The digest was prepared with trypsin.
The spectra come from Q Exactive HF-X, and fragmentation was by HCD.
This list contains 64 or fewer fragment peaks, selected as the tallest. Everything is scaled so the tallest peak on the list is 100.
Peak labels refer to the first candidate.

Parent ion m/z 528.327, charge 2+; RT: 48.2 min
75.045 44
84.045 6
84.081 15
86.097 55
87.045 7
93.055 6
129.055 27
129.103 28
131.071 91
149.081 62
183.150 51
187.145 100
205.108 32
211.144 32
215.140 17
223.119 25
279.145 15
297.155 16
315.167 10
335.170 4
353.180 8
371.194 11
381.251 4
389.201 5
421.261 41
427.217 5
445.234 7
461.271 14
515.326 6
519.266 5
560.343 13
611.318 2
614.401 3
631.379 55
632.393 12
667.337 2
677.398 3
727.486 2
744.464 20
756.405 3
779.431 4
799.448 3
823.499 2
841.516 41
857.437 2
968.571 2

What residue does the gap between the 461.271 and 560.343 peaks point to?
A gap of 99.072 fits valine (V), residue mass 99.068.

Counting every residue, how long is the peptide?
The peptide is 11 residues long.

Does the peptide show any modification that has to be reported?
Negative.

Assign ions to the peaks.
immonium K-17: 84.081
immonium L/I: 86.097
y(1)-18: 129.103
a(2): 187.145
b(2): 215.140
internal VGGT: 315.167
internal PLAV: 381.251
y(9)(2+): 421.261
y(5): 461.271
y(6): 560.343
y(7): 631.379
y(8): 744.464
y(9)-18: 823.499
y(9): 841.516

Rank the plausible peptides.
  TIPLAVGGTVK 0.99

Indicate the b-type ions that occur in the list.
b2.

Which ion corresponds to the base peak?
The peak at m/z 187.145 belongs to a(2), i.e. the first 2 residues (TI), charge 1+, minus CO.

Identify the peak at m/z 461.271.
The peak at m/z 461.271 is assigned to y(5), which represents the last 5 residues (GGTVK), charge 1+.